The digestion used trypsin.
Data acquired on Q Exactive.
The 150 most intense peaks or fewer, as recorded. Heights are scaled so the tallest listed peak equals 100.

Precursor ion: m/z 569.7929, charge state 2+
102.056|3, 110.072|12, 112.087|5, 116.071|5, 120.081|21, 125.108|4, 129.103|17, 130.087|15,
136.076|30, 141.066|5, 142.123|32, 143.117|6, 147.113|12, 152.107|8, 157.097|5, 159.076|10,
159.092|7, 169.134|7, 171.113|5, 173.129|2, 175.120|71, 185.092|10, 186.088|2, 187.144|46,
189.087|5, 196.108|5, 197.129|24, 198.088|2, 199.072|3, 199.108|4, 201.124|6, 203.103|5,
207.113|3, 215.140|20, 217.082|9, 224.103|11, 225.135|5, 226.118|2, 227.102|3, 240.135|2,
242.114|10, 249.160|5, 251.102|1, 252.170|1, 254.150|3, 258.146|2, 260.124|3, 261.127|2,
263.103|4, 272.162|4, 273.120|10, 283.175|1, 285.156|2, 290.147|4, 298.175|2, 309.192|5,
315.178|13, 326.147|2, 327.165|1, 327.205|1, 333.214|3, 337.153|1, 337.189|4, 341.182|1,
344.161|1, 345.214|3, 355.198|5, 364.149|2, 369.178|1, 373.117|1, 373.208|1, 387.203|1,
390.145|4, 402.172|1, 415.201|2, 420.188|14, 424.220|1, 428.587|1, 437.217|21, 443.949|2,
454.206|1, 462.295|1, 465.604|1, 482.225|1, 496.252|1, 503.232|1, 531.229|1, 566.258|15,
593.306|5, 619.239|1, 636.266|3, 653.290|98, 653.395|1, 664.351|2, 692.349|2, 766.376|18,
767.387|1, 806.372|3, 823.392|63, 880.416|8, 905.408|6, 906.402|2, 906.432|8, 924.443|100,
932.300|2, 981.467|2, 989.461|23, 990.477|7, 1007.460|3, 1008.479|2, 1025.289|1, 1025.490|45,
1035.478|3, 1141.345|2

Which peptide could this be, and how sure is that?
ITTGISEFDR
Certainty: 99%
Next best: n/a

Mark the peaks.
102.056: imm. E, 112.087: imm. R-NH3, 120.081: imm. F, 141.066: int TG-H2O, 143.117: int GI-CO, 159.076: int TG, 171.113: int GI, 173.129: int IS-CO, 175.120: y1, 185.092: int TT-H2O, 187.144: a2, 189.087: int SE-CO, 197.129: b2-H2O, 199.072: int SE-H2O, 201.124: int IS, 203.103: int TT, 215.140: b2, 217.082: int SE, 240.135: int GIS-H2O, 242.114: int TTG-H2O, 254.150: int TGI-H2O, 258.146: int GIS, 260.124: int TTG, 263.103: int FD, 272.162: int TGI, 273.120: y2-NH3, 290.147: y2, 298.175: b3-H2O, 345.214: a4, 355.198: b4-H2O, 364.149: int SEF, 373.208: b4, 420.188: y3-NH3, 437.217: y3, 566.258: y4, 636.266: y5-NH3, 653.290: y5, 766.376: y6, 806.372: y7-NH3, 823.392: y7, 906.432: y8-H2O, 924.443: y8, 1025.490: y9

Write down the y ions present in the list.
y1, y2, y3, y4, y5, y6, y7, y8 and y9.

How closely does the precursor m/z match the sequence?
We calculate m/z 569.7906, so the error is +4.1 ppm.